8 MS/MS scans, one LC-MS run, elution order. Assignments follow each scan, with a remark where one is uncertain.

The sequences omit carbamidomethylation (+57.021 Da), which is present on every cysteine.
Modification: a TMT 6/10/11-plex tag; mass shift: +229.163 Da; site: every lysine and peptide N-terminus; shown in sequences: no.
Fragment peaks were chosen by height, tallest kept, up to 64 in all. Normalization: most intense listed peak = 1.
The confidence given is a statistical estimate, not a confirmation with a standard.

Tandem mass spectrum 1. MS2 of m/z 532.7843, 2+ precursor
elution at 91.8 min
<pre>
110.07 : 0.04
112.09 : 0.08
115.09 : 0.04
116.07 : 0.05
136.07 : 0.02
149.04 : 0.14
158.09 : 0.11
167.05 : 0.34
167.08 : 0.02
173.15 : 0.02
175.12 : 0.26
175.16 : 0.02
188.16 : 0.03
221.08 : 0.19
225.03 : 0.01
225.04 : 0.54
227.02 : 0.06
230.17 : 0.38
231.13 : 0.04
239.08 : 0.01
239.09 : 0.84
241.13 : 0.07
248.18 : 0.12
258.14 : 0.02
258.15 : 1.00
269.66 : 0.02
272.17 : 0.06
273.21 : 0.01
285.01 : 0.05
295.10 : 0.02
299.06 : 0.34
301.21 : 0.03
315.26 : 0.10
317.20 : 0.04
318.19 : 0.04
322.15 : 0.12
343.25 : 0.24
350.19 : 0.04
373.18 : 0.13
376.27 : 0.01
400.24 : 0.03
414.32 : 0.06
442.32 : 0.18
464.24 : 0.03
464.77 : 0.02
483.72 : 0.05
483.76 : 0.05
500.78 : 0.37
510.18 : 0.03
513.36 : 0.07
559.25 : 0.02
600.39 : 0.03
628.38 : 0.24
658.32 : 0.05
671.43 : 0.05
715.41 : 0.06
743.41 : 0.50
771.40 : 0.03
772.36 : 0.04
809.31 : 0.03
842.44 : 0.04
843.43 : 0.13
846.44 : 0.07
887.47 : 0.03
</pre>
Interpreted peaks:
* 112.09 = imm. R-NH3
* 158.09 = y1-NH3
* 175.12 = y1
* 230.17 = intact tag
* 258.15 = y2-CH4SO
* 315.26 = a1
* 322.15 = y2
* 343.25 = b1
* 373.18 = y3-CH4SO
* 414.32 = a2
* 442.32 = b2
* 500.78 = precursor-CH4SO(2+)
* 513.36 = b3
* 559.25 = y5-CH4SO
* 600.39 = a4
* 628.38 = b4
* 658.32 = y6-CH4SO
* 715.41 = a5
* 743.41 = b5
Top hit: LVADDM[+15.9949]R (prob. 99%)
Modifications: oxidation on M6; Chemical formula: C41[13C]4H78N11[15N]O15S; Calculated monoisotopic mass: 1063.5535 Da; Protein: Fungal lipase-type domain-containing protein (CHLRE_09g390615v5, A0A2K3DE56); Residues whose order the peaks leave open: none

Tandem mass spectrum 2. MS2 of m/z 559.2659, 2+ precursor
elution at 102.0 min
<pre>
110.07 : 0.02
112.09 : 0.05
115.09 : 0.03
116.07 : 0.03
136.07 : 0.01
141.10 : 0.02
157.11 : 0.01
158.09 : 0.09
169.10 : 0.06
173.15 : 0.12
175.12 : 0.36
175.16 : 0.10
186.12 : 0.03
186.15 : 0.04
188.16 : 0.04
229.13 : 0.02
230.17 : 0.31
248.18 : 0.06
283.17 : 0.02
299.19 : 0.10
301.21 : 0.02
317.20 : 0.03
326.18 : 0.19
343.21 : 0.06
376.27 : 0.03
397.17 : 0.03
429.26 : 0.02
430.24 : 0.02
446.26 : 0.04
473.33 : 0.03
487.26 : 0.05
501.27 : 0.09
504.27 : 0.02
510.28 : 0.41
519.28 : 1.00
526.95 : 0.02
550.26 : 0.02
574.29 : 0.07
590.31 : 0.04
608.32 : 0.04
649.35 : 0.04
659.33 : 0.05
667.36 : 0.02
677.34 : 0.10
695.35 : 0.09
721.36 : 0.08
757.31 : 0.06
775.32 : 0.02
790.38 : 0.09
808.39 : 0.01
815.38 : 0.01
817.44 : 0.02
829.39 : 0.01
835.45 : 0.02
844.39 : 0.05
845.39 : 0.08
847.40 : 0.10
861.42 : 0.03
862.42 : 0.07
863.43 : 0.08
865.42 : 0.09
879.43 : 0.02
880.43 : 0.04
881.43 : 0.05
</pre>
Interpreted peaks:
* 112.09 = imm. R-NH3
* 157.11 = y1-H2O
* 158.09 = y1-NH3
* 175.12 = y1
* 229.13 = y2-NH3
* 230.17 = intact tag
* 326.18 = y3-NH3
* 343.21 = y3
* 397.17 = b1
* 430.24 = y4
* 446.26 = b2-H3PO4
* 487.26 = y5
* 510.28 = precursor-H3PO4(2+)
* 550.26 = precursor-H2O(2+)
* 574.29 = y6
* 590.31 = b4-H3PO4
* 677.34 = b5-H3PO4
* 721.36 = y7
* 757.31 = b5-H2O
* 775.32 = b5
Top hit: S[+79.9663]FSGSPAR (prob. 99%)
Modifications: phosphorylation on S1; Chemical formula: C42[13C]4H74N12[15N]O17P; Calculated monoisotopic mass: 1116.5168 Da; Protein: Protein kinase domain-containing protein (CHLRE_10g434500v5, A0A2K3DA31); Residues whose order the peaks leave open: P6-A7

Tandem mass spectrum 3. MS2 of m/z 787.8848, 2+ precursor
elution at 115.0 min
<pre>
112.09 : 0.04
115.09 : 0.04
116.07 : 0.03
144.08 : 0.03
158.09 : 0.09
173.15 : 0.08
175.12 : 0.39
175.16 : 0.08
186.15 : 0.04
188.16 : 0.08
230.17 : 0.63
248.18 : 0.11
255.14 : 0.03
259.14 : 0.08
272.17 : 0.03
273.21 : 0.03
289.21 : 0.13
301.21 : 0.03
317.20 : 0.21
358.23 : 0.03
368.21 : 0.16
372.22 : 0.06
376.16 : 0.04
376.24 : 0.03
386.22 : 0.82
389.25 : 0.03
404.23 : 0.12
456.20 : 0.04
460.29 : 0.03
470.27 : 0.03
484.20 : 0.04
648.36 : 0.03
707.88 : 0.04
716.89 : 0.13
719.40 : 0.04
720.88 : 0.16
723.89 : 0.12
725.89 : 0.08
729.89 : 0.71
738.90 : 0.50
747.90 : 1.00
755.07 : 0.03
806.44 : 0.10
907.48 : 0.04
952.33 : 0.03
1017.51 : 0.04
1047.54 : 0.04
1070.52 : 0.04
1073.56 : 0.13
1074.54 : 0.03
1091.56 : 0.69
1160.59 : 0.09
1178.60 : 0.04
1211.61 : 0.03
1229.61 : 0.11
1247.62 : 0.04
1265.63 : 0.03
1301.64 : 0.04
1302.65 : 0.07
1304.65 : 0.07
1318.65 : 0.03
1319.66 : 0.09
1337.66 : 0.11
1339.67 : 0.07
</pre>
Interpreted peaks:
* 112.09 = imm. R-NH3
* 158.09 = y1-NH3
* 175.12 = y1
* 230.17 = intact tag
* 259.14 = y2-NH3
* 289.21 = a1
* 317.20 = b1
* 372.22 = y3-NH3
* 386.22 = b2-H3PO4
* 389.25 = y3
* 456.20 = a2
* 460.29 = y4
* 484.20 = b2
* 648.36 = y6
* 719.40 = y7
* 738.90 = precursor-H3PO4(2+)
* 806.44 = y8
* 907.48 = y9
* 1017.51 = b9-H3PO4
* 1073.56 = y11-H2O
* 1074.54 = y11-NH3
* 1091.56 = y11
* 1160.59 = y12-H3PO4
Top hit: SS[+79.9663]PSTSASTALTR (prob. 98%)
Modifications: phosphorylation on S2; Chemical formula: C58[13C]4H109N17[15N]O27P; Calculated monoisotopic mass: 1573.7552 Da; Protein: NYN domain-containing protein (CHLRE_12g546950v5, A0A2K3D6G2); Residues whose order the peaks leave open: P3-S4, S8-T9, L11-T12

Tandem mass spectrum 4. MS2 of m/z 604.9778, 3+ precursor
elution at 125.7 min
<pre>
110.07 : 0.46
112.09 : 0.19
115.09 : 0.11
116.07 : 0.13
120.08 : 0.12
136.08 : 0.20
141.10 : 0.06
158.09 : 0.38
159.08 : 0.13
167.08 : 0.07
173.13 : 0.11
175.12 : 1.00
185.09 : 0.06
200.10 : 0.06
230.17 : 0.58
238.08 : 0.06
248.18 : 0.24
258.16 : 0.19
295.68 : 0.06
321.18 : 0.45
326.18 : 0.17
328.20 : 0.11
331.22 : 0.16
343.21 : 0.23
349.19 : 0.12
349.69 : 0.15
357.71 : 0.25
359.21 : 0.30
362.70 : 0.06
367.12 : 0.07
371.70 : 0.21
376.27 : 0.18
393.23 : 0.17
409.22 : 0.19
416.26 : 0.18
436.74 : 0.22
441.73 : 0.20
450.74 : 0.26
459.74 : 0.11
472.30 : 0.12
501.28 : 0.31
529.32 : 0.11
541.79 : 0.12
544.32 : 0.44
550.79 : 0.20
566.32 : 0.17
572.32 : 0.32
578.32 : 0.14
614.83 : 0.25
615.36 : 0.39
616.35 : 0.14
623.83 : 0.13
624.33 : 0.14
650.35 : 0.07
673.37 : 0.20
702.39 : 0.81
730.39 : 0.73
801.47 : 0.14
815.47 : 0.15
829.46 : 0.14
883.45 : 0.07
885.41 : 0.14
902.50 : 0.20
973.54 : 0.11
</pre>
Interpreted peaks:
* 112.09 = imm. R-NH3
* 158.09 = y1-NH3
* 159.08 = internal AS
* 175.12 = y1
* 200.10 = internal AGA
* 230.17 = intact tag
* 258.16 = b2(2+)
* 321.18 = b4-H3PO4(2+)
* 328.20 = y3-NH3
* 331.22 = a1
* 359.21 = b1
* 371.70 = b5-H3PO4(2+)
* 416.26 = y4
* 450.74 = b7-H3PO4(2+)
* 544.32 = y6
* 550.79 = b9-H3PO4(2+)
* 572.32 = precursor-H3PO4(3+)
* 614.83 = b11-H3PO4(2+)
* 615.36 = y7
* 650.35 = b12-H3PO4(2+)
* 702.39 = y8
* 815.47 = y9
* 902.50 = y10
* 973.54 = y11
Top hit: ERGS[+79.9663]TASLSAGAAGLR (prob. 95%)
Modifications: phosphorylation on S4; Chemical formula: C68[13C]4H127N23[15N]O28P; Calculated monoisotopic mass: 1811.9094 Da; Protein: Uncharacterized protein (CHLRE_11g467580v5, A0A2K3D7D0); Residues whose order the peaks leave open: G3-T5, G11-A12, A13-L15

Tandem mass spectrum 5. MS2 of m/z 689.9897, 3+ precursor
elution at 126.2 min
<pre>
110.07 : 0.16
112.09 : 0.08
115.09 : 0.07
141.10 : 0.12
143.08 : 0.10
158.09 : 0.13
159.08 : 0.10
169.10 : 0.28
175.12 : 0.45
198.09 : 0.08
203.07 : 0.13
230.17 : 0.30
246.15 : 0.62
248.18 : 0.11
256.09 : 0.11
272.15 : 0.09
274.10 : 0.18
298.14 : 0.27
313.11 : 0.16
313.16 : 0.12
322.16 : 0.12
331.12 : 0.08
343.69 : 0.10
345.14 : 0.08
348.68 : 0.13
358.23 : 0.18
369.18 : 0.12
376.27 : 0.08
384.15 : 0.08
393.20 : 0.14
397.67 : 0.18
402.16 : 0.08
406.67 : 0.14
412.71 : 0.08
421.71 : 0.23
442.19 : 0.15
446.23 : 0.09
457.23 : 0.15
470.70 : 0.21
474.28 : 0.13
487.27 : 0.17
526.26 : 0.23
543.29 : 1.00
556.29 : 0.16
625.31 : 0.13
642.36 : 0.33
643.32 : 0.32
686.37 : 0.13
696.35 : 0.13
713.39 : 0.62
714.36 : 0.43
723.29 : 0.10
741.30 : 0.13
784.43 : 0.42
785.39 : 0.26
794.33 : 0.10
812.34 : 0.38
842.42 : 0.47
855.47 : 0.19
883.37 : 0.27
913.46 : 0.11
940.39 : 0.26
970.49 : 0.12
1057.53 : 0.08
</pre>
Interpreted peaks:
* 112.09 = imm. R-NH3
* 115.09 = internal AA-CO
* 141.10 = internal PA-CO
* 143.08 = internal AA
* 158.09 = y1-NH3
* 159.08 = internal SA
* 169.10 = internal PA
* 175.12 = y1
* 203.07 = internal SD
* 230.17 = intact tag
* 246.15 = y2
* 256.09 = internal ASD-H2O
* 272.15 = y5(2+)
* 274.10 = internal ASD
* 298.14 = internal PAE
* 331.12 = internal GASD
* 345.14 = internal ASDA
* 358.23 = b1
* 369.18 = internal PAEA
* 446.23 = y4
* 487.27 = b2
* 526.26 = y5-NH3
* 543.29 = y5
* 556.29 = b3-H3PO4
* 642.36 = y6
* 643.32 = b4-H3PO4
* 713.39 = y7
* 714.36 = b5-H3PO4
* 723.29 = b4-H2O
* 741.30 = b4
* 784.43 = y8
* 785.39 = b6-H3PO4
* 794.33 = b5-H2O
* 812.34 = b5
* 842.42 = b7-H3PO4
* 855.47 = y9
* 883.37 = b6
* 913.46 = b8-H3PO4
* 940.39 = b7
* 970.49 = y10
* 1057.53 = y11
Top hit: QES[+79.9663]SAAGASDAAAVPAEAR (prob. 98%)
Modifications: phosphorylation on S3; Chemical formula: C78[13C]4H136N24[15N]O35P; Calculated monoisotopic mass: 2066.9473 Da; Protein: Uncharacterized protein (CHLRE_16g682850v5, A0A2K3CUY1); Residues whose order the peaks leave open: S3-S4, A16-E17

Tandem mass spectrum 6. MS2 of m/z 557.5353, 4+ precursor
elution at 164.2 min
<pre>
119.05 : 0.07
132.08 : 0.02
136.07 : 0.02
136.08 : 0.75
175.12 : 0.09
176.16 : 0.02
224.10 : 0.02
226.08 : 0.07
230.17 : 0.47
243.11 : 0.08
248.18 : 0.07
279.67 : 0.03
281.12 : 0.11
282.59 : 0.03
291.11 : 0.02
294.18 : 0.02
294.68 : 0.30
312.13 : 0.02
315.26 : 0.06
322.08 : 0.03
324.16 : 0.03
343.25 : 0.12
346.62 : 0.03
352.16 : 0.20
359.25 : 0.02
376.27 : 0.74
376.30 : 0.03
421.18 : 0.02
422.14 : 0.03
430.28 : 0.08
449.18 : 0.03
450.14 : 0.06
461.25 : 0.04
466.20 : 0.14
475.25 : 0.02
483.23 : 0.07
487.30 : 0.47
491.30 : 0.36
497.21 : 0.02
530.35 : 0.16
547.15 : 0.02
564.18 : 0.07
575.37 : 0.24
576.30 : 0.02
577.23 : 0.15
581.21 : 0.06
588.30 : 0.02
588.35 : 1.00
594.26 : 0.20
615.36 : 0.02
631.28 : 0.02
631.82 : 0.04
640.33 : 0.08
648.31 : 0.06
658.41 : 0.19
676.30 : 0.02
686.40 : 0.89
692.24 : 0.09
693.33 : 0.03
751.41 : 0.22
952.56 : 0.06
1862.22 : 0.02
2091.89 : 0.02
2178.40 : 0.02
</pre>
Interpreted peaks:
* 136.08 = imm. Y
* 230.17 = intact tag
* 243.11 = internal NQ
* 294.68 = y3(2+)
* 315.26 = a1
* 322.08 = internal PGS[+79.9663]
* 343.25 = b1
* 359.25 = y1-NH3
* 376.27 = y1
* 430.28 = b2
* 450.14 = internal QPGS[+79.9663]
* 487.30 = b3
* 491.30 = y2
* 564.18 = internal PGS[+79.9663]GAN
* 588.35 = y3
* 658.41 = a5
* 686.40 = b5
* 751.41 = y4
Top hit: ISGAQPGS[+79.9663]GANQVYPDK (prob. 99%)
Modifications: phosphorylation on S8; Chemical formula: C88[13C]8H154N23[15N]2O33P; Calculated monoisotopic mass: 2226.1088 Da; Protein: Uncharacterized protein (CHLRE_06g263200v5, A0A2K3DMU7); Residues whose order the peaks leave open: A4-Q5, P6-V13

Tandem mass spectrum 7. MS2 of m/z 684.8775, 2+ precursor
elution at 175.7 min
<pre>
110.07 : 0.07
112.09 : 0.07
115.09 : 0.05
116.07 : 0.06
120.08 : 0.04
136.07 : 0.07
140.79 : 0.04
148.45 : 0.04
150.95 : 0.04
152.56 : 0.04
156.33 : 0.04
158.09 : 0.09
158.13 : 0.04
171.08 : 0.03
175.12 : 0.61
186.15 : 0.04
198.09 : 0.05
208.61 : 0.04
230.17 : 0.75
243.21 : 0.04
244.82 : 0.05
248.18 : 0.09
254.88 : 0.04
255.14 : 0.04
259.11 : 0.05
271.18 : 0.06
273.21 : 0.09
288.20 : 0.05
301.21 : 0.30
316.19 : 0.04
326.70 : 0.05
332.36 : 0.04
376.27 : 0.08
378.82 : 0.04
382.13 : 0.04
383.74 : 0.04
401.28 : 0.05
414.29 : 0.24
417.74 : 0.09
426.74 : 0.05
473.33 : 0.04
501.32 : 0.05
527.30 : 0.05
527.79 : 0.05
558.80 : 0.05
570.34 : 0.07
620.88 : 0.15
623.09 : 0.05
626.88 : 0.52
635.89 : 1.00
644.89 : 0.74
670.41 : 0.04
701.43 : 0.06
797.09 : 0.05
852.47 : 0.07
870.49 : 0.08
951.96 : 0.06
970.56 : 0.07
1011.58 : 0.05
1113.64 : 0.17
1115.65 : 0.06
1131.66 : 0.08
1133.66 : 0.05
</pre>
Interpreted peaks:
* 112.09 = imm. R-NH3
* 158.09 = y1-NH3
* 175.12 = y1
* 230.17 = intact tag
* 271.18 = y2-NH3
* 273.21 = a1
* 288.20 = y2
* 301.21 = b1
* 401.28 = y3
* 414.29 = b2
* 473.33 = a3
* 501.32 = b3
* 570.34 = b4-H3PO4
* 635.89 = precursor-H3PO4(2+)
* 701.43 = y6
* 870.49 = b7-H3PO4
* 970.56 = y9-H3PO4
Top hit: ALSS[+79.9663]QATLLR (prob. 95%)
Modifications: phosphorylation on S4; Chemical formula: C53[13C]4H103N15[15N]O20P; Calculated monoisotopic mass: 1367.7377 Da; Protein: Uncharacterized protein (CHLRE_09g389150v5, A0A2K3DDM6); Residues whose order the peaks leave open: Q5-T7

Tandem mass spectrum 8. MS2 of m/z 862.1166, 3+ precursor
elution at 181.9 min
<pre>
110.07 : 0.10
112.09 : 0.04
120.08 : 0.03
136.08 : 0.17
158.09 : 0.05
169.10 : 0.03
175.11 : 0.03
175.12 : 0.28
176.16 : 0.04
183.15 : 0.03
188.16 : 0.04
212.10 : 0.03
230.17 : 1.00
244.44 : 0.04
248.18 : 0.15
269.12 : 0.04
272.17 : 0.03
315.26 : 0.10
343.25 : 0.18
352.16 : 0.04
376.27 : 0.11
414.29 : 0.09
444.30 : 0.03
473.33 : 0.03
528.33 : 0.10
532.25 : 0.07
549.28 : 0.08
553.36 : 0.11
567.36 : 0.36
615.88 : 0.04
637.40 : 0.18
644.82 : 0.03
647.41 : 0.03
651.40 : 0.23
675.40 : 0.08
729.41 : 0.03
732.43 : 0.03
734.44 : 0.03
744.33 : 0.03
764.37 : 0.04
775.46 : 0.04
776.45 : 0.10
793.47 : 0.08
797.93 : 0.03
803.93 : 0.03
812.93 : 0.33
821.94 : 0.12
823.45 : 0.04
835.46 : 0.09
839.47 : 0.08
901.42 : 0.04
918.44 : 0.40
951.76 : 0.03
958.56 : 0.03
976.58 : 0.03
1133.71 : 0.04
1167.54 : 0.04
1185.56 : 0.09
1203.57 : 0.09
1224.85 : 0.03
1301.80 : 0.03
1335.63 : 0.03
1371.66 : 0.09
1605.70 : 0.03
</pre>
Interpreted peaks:
* 112.09 = imm. R-NH3
* 120.08 = imm. F
* 136.08 = imm. Y
* 158.09 = y1-NH3
* 169.10 = internal PA
* 175.12 = y1
* 212.10 = internal PGG
* 230.17 = intact tag
* 269.12 = internal PGGG
* 315.26 = a1
* 343.25 = b1
* 414.29 = b2
* 528.33 = b3
* 532.25 = y4-NH3
* 549.28 = y4
* 567.36 = b6(2+)
* 615.88 = b7(2+)
* 647.41 = a4
* 651.40 = b8(2+)
* 675.40 = b4
* 734.44 = b10-H3PO4(2+)
* 764.37 = y7
* 776.45 = b5
* 901.42 = y9-NH3
* 918.44 = y9
* 1133.71 = b6
* 1185.56 = y12-H3PO4
* 1301.80 = b8
Top hit: LANFTKPAPS[+79.9663]TPGGGTPYNR (prob. 55%); else LANFTKPAPST[+79.9663]PGGGTPYNR (prob. 45%)
Protein: Phosphodiesterase (CHLRE_02g143350v5, A0A2K3E413)

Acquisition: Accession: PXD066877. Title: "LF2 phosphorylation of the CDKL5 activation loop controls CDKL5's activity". The sample was prepared from Chlamydomonas reinhardtii. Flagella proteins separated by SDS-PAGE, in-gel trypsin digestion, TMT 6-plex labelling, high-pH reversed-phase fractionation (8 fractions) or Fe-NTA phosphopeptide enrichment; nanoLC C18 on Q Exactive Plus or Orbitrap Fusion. The sample: method: TMT 6-plex, Q Exactive Plus. The proteins had been digested by trypsin. Frag. method: HCD.